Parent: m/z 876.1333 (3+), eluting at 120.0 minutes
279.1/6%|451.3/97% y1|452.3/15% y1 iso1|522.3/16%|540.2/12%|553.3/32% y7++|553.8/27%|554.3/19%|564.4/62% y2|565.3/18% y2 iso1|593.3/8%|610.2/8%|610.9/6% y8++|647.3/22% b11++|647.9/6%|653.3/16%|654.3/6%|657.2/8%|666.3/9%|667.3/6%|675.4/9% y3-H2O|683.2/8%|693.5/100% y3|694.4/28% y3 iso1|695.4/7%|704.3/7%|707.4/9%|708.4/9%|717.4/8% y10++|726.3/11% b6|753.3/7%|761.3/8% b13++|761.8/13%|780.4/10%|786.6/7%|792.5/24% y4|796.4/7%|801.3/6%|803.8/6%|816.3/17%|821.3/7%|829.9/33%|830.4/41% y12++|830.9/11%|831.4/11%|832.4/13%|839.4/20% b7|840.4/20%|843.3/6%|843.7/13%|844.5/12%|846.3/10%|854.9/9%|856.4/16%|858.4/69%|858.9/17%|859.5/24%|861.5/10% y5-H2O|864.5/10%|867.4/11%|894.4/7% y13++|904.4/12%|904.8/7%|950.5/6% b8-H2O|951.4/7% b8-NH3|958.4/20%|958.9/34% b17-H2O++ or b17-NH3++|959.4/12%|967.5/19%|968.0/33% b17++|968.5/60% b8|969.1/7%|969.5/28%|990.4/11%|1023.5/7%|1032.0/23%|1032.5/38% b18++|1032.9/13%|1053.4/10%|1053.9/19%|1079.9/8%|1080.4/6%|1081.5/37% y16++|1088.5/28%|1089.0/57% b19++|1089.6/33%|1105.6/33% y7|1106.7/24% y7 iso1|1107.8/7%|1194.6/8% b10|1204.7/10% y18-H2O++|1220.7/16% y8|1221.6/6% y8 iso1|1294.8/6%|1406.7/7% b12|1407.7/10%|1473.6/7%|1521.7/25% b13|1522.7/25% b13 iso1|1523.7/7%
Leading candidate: EAHQLFLEPEVLDPESVELK(+304.21) (99%)
Formula: C113[13C]7H189N25[15N]2O38; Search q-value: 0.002; From protein: Flap endonuclease 1 (FEN1, P39748)

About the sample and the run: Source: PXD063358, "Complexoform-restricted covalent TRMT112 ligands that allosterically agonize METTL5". The sample is from Homo sapiens. Recorded for this sample: strain: Ramos; material: cells; extract: streptavidin enrichment of probe-labelled proteins (protein-directed ABPP); method: TMT multiplex, MS3, Orbitrap; multiplexed conditions: DMSO or competitors FWG-1A, FWG-1B, FWG-2A, FWG-2B (50 µM, 3 h) followed by alkyne probes FWG-3A, FWG-3B, FWG-4A, FWG-4B (10 µM, 1 h); fraction: 04. The proteins had been digested by trypsin. Precursor fragmentation: CID. MS2 resolution: low (0.5 m/z tolerance).